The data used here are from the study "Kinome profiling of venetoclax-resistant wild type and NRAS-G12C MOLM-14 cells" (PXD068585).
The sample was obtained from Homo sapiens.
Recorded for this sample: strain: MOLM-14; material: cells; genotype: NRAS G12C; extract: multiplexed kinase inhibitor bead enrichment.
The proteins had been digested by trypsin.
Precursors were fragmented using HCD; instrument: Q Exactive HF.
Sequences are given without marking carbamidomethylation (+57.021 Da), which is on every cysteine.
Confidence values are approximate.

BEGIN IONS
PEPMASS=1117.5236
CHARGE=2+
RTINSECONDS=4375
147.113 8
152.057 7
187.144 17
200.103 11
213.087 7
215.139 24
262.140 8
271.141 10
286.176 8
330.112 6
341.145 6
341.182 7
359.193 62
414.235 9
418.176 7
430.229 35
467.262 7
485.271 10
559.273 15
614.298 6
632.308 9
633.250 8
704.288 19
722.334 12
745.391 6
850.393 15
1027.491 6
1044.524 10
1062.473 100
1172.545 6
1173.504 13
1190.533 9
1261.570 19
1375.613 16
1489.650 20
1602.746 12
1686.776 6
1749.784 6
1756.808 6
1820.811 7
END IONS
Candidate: TLAQAM[Oxidation]LNNAQPDQYEAPDK
Match probability: 0.99
Mods: oxidation on M6; Chemical formula: C94H148N26O35S; Error: +0.2 ppm; Bond coverage: 17 of 19; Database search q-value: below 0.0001; Protein: Transportin-1 (TNPO1, Q92973); Residues: 627-646; Measured neutral mass: 2233.033 Da; Order taken from the database: T1-L2, P12-D13
Fragment annotation:
1062.473,y9
359.193,y3
430.229,y4
215.139,b2
1489.650,y13
1261.570,y11
704.288,int(PDQYEA)
187.144,a2
1375.613,y12
850.393,y7
559.273,y5
1173.504,y10-NH3
722.334,y6
1602.746,y14
200.103,int(AQ)
485.271,b5
1044.524,b10
271.141,int(AQA)
1190.533,y10
414.235,b4
632.308,b6
633.250,int(PDQYE)
286.176,b3
262.140,y2
147.113,y1
467.262,b5-H2O
418.176,int(AQAM[Oxidation])
213.087,int(PD)
1820.811,y16
341.182,y3-H2O
614.298,b6-H2O
1756.808,y16-CH4SO
341.145,int(QPD)
1749.784,y15
1027.491,b10-NH3
745.391,b7